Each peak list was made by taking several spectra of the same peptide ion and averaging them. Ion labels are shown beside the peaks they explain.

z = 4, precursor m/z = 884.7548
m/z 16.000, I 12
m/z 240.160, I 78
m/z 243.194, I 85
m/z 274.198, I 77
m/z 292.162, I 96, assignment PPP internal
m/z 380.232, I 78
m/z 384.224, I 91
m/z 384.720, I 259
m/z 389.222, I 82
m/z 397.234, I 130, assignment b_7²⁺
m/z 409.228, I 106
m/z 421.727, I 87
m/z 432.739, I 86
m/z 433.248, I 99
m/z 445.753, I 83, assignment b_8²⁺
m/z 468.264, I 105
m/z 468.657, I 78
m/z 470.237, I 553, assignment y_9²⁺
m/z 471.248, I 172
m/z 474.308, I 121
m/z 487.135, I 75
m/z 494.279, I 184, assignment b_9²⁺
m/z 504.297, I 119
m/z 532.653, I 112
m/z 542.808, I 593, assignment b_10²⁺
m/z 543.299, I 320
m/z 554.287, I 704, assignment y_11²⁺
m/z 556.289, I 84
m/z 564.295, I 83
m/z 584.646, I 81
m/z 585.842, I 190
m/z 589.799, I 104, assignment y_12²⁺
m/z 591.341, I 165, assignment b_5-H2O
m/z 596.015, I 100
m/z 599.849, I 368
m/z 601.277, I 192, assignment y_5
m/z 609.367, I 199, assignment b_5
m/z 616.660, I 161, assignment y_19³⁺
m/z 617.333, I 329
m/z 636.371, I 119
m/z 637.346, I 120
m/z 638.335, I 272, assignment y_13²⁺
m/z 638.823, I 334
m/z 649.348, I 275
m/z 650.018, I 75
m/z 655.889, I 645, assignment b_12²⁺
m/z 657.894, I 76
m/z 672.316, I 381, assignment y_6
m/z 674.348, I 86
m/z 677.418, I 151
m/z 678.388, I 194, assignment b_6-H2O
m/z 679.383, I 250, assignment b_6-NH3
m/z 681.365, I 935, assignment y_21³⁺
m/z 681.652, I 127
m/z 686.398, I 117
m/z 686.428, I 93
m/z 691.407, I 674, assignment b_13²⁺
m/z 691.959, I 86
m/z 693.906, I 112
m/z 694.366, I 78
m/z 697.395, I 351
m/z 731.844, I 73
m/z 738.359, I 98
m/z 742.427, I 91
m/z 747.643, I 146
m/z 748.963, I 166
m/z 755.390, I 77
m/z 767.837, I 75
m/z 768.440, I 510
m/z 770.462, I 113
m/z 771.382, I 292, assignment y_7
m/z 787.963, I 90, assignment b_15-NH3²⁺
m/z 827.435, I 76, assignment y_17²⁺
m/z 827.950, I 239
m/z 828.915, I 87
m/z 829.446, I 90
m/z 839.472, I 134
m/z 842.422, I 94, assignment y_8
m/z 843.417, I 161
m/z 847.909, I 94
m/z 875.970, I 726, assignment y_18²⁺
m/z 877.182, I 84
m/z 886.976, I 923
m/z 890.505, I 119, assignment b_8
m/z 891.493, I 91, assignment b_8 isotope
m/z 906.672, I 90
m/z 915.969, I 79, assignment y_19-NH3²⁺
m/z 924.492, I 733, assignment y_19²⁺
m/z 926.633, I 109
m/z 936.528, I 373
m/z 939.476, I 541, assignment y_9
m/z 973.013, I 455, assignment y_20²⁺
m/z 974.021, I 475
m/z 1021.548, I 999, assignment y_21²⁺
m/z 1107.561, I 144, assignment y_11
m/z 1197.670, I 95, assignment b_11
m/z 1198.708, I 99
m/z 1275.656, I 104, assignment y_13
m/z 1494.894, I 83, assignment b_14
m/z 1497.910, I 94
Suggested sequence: RLPELSPPPPLLALPPPPPPLAPAPAPAVASHAMR, 0.99
PTMs: none
Molecular formula: C166H267N43O40S
Theoretical neutral mass: 3534.9901 Da
Matched intensity: 53%

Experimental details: Sampled organism(s): Zea mays. Frag. method: CID.